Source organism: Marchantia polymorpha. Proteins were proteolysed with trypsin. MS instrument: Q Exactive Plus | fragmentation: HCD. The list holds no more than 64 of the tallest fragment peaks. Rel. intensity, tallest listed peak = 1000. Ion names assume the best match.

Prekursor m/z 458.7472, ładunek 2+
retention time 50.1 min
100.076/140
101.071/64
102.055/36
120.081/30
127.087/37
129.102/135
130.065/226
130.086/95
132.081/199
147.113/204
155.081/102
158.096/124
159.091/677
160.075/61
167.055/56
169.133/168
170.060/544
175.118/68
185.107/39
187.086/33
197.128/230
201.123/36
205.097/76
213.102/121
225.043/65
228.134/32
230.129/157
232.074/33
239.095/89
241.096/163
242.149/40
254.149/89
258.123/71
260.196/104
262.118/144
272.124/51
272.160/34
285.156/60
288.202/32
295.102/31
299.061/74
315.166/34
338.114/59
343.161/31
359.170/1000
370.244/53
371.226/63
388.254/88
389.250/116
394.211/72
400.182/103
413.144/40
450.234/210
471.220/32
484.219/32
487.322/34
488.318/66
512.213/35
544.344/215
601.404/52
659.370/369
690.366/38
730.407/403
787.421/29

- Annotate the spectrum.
  immonium Q	101.07
y1-H2O	129.10
y1-NH3	130.09
y1	147.11
immonium W	159.09
a2	230.13
b2	258.12
y2	260.20
internal DGV	272.12
internal GVQ	285.16
internal ADGV	343.16
y3-H2O	370.24
y3-NH3	371.23
y3	388.25
internal DGVQ	400.18
parent-NH3++	450.23
y4	487.32
y5	544.34
y6	659.37
y7	730.41

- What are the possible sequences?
  - WADGVQIK (confidence 0.99)

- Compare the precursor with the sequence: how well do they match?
  The calculated m/z comes out at 458.7480, for an error of -1.7 ppm.